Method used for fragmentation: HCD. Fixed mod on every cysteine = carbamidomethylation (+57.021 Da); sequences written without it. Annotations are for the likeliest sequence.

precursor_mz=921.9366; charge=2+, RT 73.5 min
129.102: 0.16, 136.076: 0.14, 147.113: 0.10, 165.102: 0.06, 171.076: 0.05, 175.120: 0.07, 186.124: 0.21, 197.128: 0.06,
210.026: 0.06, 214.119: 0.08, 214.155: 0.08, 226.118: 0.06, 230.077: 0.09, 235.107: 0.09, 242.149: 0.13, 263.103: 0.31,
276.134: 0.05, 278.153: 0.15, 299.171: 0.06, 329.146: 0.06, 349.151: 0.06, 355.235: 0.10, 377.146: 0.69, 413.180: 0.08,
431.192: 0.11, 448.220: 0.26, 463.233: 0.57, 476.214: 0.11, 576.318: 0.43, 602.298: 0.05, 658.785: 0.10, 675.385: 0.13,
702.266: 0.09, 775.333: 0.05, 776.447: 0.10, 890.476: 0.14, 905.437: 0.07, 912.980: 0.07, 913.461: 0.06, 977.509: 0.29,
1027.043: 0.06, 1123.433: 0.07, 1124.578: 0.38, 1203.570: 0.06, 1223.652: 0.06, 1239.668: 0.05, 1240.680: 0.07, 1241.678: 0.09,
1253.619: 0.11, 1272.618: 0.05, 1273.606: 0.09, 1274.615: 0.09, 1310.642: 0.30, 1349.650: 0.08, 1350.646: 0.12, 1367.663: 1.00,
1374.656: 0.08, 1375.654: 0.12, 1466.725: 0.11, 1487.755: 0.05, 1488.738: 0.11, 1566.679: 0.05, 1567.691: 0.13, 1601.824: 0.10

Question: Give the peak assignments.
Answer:
147.113  y1
278.153  y2
463.233  y4
576.318  y5
675.385  y6
890.476  y8
977.509  y9
1124.578  y10
1253.619  y11
1310.642  y12
1367.663  y13
1466.725  y14
263.103  b2
377.146  b3
476.214  b4
129.102  y1-H2O
1349.650  y13-H2O
1350.646  y13-NH3
702.266  b7-NH3
235.107  a2
349.151  a3
448.220  a4
186.124  int NV-CO
214.119  int NV
230.077  int DN
299.171  int IGQ
329.146  int DNV

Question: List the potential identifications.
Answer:
1. FDNVGGEFSNTVIGQMK: firm, 99%

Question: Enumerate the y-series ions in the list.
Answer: y1, y2, y4, y5, y6, y8, y9, y10, y11, y12, y13 and y14.